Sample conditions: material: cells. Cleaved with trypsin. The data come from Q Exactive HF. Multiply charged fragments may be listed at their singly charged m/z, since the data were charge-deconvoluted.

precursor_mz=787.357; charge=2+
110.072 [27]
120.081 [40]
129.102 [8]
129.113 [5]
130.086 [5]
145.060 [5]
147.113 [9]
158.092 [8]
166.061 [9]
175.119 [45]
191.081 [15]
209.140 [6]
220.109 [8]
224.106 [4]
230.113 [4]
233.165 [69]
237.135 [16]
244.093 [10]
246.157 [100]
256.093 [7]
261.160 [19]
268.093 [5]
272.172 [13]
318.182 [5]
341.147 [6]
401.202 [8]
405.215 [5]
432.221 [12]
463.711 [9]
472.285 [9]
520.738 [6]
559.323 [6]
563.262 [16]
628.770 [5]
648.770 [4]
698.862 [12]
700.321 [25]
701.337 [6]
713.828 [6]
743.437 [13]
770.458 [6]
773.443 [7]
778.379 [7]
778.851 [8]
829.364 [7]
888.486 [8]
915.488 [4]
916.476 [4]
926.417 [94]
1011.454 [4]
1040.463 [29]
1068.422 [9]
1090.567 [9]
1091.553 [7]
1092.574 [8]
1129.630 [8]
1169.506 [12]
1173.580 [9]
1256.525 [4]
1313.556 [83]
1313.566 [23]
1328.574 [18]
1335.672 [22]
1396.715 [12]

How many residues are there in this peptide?
Number of residues: 14.

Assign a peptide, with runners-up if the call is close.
{"FIGSENPEHMADAR": "99%"}

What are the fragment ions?
175.119 y1; 246.157 y2; 432.221 y4; 563.262 y5; 700.321 y6; 829.364 y7; 926.417 y8; 463.711 y8++; 1040.463 y9; 520.738 y9++; 1169.506 y10; 1256.525 y11; 628.770 y11++; 1313.556 y12; 713.828 y13++; 261.160 b2; 318.182 b3; 405.215 b4; 1011.454 b9; 158.092 y1-NH3; 648.770 y12-NH3++; 233.165 a2; 778.851 p-NH3++; 145.060 int GS; 244.093 int EN; 341.147 int ENP; 110.072 imm. H; 120.081 imm. F; 129.113 imm. R

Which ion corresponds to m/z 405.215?
At m/z 405.215 the ion is b4, which denotes the first 4 residues (FIGS), charge 1+.

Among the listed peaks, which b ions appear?
b2, b3, b4 and b9.